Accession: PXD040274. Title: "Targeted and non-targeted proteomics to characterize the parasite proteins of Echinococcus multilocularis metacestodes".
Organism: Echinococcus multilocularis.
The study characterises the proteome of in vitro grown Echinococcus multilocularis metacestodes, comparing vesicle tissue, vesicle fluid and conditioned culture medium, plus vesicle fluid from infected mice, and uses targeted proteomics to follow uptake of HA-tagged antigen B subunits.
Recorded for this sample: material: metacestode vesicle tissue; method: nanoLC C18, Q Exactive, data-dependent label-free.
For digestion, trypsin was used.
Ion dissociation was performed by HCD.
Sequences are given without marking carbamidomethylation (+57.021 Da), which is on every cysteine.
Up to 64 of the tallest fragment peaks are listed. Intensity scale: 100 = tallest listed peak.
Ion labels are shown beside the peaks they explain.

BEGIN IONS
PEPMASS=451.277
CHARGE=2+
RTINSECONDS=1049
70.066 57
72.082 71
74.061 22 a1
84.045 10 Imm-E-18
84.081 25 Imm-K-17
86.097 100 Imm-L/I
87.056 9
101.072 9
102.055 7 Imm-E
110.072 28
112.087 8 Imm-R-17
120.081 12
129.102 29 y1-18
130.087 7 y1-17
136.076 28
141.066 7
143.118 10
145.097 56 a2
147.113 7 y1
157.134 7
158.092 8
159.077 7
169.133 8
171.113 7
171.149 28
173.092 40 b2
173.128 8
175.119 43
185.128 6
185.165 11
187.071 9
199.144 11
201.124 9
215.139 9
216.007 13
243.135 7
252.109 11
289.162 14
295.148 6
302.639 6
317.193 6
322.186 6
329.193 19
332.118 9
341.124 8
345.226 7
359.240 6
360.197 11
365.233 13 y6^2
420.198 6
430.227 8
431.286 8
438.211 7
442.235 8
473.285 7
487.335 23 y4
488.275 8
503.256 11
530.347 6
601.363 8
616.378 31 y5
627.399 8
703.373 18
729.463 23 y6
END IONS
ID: TALEALRK
How sure: almost certain, 99%
Modified residues: none | Elemental formula: C39H72N12O12 | Calculated mass: 900.5393 Da | Matched intensity: 39% | Organism: Echinococcus multilocularis